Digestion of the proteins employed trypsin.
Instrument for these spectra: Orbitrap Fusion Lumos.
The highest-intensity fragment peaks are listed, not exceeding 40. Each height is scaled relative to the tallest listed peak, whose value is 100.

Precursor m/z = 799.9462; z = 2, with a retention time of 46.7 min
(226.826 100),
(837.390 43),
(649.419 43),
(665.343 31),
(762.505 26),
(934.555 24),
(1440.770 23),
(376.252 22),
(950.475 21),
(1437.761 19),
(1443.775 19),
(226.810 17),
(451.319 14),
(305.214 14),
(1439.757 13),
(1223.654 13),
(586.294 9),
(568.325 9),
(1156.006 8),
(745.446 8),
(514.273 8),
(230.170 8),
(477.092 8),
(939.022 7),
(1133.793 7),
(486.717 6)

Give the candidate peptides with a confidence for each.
{"[+304.2071]-ASSN[+0.9840]GDLPTK[+304.2071]": "very strong, 98%"}

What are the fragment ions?
m/z 305.214: cleaved tag
m/z 376.252: b1+
m/z 451.319: y1+
m/z 649.419: y3+
m/z 665.343: b4+
m/z 762.505: y4+
m/z 837.390: b6+
m/z 934.555: y6+
m/z 950.475: b7+
m/z 1223.654: y9+

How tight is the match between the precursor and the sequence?
The calculated m/z is 799.9477, so the error is -1.9 ppm.

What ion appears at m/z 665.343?
The signal at m/z 665.343 is annotated b4+: the first 4 residues (ASSN), charge 1+.

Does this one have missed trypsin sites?
Count: 0.

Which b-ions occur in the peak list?
b1, b4, b6 and b7.